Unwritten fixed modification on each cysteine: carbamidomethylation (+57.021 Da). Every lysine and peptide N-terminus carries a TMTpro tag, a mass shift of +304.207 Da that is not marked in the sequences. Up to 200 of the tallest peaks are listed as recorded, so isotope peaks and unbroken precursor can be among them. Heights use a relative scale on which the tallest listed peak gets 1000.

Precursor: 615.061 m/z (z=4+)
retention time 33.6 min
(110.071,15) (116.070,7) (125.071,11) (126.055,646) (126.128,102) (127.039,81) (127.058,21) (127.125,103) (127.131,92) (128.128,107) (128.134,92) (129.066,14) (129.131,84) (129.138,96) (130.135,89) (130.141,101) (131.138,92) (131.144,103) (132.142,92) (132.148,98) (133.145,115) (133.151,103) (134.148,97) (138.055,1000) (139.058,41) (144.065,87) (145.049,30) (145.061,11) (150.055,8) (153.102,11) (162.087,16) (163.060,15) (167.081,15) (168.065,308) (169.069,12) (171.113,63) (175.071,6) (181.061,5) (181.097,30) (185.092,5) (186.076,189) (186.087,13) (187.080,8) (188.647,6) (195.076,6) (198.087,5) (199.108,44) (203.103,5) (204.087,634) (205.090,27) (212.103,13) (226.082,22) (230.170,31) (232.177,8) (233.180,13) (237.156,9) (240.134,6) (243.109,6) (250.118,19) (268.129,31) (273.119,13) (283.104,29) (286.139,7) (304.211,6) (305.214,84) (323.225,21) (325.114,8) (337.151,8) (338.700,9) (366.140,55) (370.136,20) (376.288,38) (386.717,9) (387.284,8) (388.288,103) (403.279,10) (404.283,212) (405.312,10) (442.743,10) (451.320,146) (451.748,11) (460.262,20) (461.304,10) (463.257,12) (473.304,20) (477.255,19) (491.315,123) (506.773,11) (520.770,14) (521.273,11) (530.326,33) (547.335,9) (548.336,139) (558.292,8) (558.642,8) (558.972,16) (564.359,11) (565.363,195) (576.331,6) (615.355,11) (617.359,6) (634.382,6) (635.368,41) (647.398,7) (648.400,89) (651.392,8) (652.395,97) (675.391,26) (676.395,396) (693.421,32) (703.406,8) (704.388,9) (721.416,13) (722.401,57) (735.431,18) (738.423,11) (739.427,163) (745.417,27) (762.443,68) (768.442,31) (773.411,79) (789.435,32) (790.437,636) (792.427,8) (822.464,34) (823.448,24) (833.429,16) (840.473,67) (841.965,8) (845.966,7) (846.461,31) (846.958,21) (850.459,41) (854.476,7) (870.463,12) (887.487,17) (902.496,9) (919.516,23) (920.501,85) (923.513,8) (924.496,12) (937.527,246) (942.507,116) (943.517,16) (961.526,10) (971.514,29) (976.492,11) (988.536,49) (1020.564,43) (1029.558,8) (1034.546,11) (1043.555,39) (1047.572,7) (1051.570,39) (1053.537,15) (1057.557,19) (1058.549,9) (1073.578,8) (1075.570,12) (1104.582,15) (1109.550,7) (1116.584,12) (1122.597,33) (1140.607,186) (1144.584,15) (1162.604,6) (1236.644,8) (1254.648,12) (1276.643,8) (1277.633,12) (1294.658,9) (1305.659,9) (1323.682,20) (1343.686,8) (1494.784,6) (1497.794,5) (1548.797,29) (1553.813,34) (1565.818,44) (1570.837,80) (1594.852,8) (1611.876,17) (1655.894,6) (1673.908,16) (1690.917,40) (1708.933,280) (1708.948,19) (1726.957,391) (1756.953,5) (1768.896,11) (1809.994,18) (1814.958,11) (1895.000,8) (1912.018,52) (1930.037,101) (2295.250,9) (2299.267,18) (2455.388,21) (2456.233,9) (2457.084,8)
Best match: VSGQNPTSSN[Glycan:HexNAc2Hex2]K - 0.90
Elemental formula: C88[13C]14H171N19[15N]4O45 | Calculated mass: 2456.2151 Da | Explained intensity: 72% | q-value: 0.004 | Protein: Thy-1 membrane glycoprotein (Thy1, P01830) | Location: 108-118 | Neutral mass: 2456.215 Da | Residues the ladder does not order: none
Annotated peaks: HexNAc fragment oxonium at 138.055; b5+ at 790.437; HexNAc oxonium at 204.087; b4+ at 676.395; Y0+ at 1726.957; HexNAc-2H2O oxonium at 168.065; y6+ at 937.527; b1+ at 404.283; y2+ at 565.363; HexNAc-H2O oxonium at 186.076; y4+ at 739.427; y1+ at 451.320; b3+ at 548.336; b2+ at 491.315; reporter at 133.145; reporter at 128.128; reporter at 127.125; reporter at 133.151; reporter at 131.144; reporter at 126.128; Y1+ at 1930.037; reporter at 130.141; reporter at 132.148; y3+ at 652.395; reporter at 134.148; reporter at 129.138; reporter at 132.142; reporter at 127.131; reporter at 128.134; reporter at 131.138; reporter at 130.135; a4+ at 648.400; HexNAc fragment oxonium at 144.065; y6-NH3+ at 920.501; reporter at 129.131; cleaved tag at 305.214; b5-NH3+ at 773.411; a5+ at 762.443; y5+ at 840.473; int(PT-CO) at 171.113; y4-NH3+ at 722.401; HexHexNAc oxonium at 366.140; b7+ at 988.536; int(PT) at 199.108; HexNAc fragment oxonium isotope at 139.058; y3-NH3+ at 635.368; y7+ at 1051.570; a1+ at 376.288; y5-H2O+ at 822.464; b3-H2O+ at 530.326; int(PTS-H2O) at 268.129; int(PT-H2O) at 181.097; b7-NH3+ at 971.514; HexNAc oxonium isotope at 205.090; y5-NH3+ at 823.448; y6-H2O+ at 919.516; b2-H2O+ at 473.304; y6-H2O++ at 460.262; y10+ at 1323.682; b8-H2O+ at 1057.557; b6+ at 887.487; b9-H2O+ at 1144.584; int(NP) at 212.103; y4-H2O+ at 721.416; int(GQ) at 186.087; int(SGQ) at 273.119; HexNAc-2H2O oxonium isotope at 169.069; b6-NH3+ at 870.463; b8+ at 1075.570; int(SG) at 145.061; HexNAc-H2O oxonium isotope at 187.080; int(PTS) at 286.139; a8+ at 1047.572; int(QN) at 243.109; y3-H2O+ at 634.382; int(SS) at 175.071

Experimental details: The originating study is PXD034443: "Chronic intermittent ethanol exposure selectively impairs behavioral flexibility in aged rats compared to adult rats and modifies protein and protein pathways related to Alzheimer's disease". This one is from Rattus norvegicus. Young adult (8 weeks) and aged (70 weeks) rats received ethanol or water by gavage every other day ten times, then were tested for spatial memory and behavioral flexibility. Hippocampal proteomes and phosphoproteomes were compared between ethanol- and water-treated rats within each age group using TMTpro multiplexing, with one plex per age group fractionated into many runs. The sample: material: hippocampus; time: young adult (8 weeks old at start); tmt mix: ethanol gavage and water gavage rats; fraction: 1. Digest: trypsin. MS/MS acquired on Q Exactive HF.